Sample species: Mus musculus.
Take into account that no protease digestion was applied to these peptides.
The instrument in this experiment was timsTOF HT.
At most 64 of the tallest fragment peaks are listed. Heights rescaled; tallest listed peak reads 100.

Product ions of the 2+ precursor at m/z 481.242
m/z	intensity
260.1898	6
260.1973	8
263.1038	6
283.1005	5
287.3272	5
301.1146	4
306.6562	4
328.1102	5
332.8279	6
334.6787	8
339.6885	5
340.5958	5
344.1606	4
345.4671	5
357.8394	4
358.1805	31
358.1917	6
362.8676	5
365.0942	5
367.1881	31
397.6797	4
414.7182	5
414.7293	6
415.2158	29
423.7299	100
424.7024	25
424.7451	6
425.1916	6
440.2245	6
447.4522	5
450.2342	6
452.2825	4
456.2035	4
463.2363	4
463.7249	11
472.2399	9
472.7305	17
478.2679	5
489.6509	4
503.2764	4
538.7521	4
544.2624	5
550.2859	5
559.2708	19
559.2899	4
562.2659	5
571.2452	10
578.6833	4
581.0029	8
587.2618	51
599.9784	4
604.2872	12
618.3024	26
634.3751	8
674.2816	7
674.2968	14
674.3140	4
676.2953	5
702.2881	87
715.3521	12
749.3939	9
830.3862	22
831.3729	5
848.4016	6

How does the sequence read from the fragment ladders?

From precursor m/z 481.242 and charge 2+, the neutral mass comes to 960.469 Da.

y ladder as read from the C-terminus, with water plus a proton (19.018) as the base:
y2 260.1973: +241.1795 = a gap, perhaps K + L/I
y4 478.2679: +218.0706 = a gap, perhaps A + M(+15.99), or M + S
y5 634.3751: +156.1072 = R
y6 749.3939: +115.0188 = D
Spacing between the final y ion and MH+: 212.08 = a gap, perhaps D + P

Reading from the N-terminal end, the b series starts at a proton (1.007):
b(n) 328.1102: +327.1029 = a gap, left open
b(n) 571.2452: +243.1350 = a gap, perhaps D + K, or R + S
b(n) 702.2881: +131.0429 = M
b(n) 830.3862: +128.0981 = K
From the final b ion to the whole peptide (MH+ minus water): 113.08 = L/I

Given the precursor mass, the b ion at 571.2452 and the y ion at 478.2679 break bonds that are 87.03 apart: S

These singly charged ions give only part of the sequence: <212.08>DRSMKL. Read L as L or I.

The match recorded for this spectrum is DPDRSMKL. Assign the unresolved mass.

212.08 = DP (calculated 212.080)
The peptide's calculated mass is 960.470 Da.

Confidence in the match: high, 99%
Marked peaks: [(260.1973, "y2 +KL"), (478.2679, "y4 +SM"), (634.3751, "y5 +R"), (749.3939, "y6 +D"), (423.7299, "y7 2+ +P"), (328.1102, "b3 +DPD"), (571.2452, "b5 +RS"), (702.2881, "b6 +M"), (830.3862, "b7 +K"), (414.7182, "y7-H2O 2+"), (415.2158, "y7-NH3 2+"), (674.2968, "a6"), (472.2399, "parent-H2O 2+"), (472.7305, "parent-NH3 2+"), (503.2764, "int(RSMK)"), (587.2618, "int(PDRSM)"), (715.3521, "int(PDRSMK)")]